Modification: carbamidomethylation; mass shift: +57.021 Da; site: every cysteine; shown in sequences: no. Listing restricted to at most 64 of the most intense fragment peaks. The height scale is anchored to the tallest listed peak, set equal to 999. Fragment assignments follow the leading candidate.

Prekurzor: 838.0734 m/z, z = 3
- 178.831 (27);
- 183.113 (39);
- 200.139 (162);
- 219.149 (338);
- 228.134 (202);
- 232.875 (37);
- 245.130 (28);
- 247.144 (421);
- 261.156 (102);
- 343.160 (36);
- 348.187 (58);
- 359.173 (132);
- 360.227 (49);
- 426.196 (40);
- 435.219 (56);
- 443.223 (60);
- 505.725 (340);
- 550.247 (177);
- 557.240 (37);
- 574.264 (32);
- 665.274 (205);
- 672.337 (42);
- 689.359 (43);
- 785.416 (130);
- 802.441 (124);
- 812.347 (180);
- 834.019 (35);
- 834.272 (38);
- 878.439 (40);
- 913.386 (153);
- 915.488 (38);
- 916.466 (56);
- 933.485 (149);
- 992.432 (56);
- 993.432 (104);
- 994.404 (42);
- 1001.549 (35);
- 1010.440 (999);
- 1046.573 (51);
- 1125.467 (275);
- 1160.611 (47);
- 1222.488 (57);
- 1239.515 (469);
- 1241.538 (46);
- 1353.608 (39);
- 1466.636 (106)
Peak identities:
- 261.156: y2
- 348.187: y3
- 435.219: y4
- 550.247: y5
- 665.274: y6
- 812.347: y7
- 913.386: y8
- 1010.440: y9
- 505.725: y9²⁺
- 1125.467: y10
- 1239.515: y11
- 1466.636: y13
- 247.144: b2
- 360.227: b3
- 689.359: b7
- 802.441: b8
- 933.485: b9
- 1046.573: b10
- 1160.611: b11
- 992.432: y9-H2O
- 1222.488: y11-NH3
- 672.337: b7-NH3
- 785.416: b8-NH3
- 915.488: b9-H2O
- 916.466: b9-NH3
- 219.149: a2
- 200.139: internal NL-CO
- 228.134: internal NL
- 245.130: internal LM
- 343.160: internal IND
- 359.173: internal NLM
Shortlist:
1. VFLSGANLMLNINDPTFDDSSNK, 0.99
PTMs: none
Theoretical neutral mass: 2511.1952 Da
Precursor error: +1.3 ppm
Share of listed intensity explained: 89%
Cleavages seen: 17 of 22
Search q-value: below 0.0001
Measured neutral mass: 2511.198 Da
Order not shown by the fragments: V1-F2, S4-N7, N22-K23

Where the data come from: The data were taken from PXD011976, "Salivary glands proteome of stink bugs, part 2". Derived from Nezara viridula. Sample details: material: salivary glands; sex and stage: mature female; extract: soluble protein extract, trypsin digest. The proteins were cleaved with trypsin. Acquired on Q Exactive Plus.